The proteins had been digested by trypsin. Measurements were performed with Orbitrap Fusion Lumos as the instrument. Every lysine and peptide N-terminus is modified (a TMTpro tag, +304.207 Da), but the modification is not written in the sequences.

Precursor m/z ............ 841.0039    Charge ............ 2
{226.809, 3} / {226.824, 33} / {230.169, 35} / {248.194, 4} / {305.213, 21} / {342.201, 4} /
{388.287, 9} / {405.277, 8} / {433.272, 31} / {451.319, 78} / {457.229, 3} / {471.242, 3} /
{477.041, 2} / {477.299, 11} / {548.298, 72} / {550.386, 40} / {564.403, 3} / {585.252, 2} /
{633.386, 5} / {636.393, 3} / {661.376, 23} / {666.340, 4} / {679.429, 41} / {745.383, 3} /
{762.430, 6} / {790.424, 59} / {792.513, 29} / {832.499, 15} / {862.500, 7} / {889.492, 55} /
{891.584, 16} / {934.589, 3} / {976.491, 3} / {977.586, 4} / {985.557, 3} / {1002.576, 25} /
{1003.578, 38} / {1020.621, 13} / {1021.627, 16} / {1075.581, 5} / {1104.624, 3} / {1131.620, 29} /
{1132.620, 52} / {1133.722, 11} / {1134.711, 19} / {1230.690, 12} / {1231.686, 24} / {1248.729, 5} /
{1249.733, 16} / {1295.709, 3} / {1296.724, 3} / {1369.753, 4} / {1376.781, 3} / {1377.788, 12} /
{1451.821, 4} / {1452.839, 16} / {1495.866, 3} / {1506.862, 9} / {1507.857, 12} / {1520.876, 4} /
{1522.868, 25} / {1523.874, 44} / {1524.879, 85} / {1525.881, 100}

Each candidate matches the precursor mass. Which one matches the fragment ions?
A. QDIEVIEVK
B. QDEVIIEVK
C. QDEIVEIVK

The answer is QDIEVIEVK, option A.

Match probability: 0.99
Peak assignments:
305.213 intact tag
342.201 IEV internal
405.277 a_1
433.272 b_1
451.319 y_1
457.229 DIEV internal
471.242 EVIE internal
548.298 b_2
550.386 y_2
633.386 a_3
661.376 b_3
679.429 y_3
762.430 a_4
790.424 b_4
792.513 y_4
889.492 b_5
891.584 y_5
985.557 b_6-NH3
1002.576 b_6
1020.621 y_6
1021.627 y_6 iso1
1131.620 b_7
1230.690 b_8
1248.729 y_8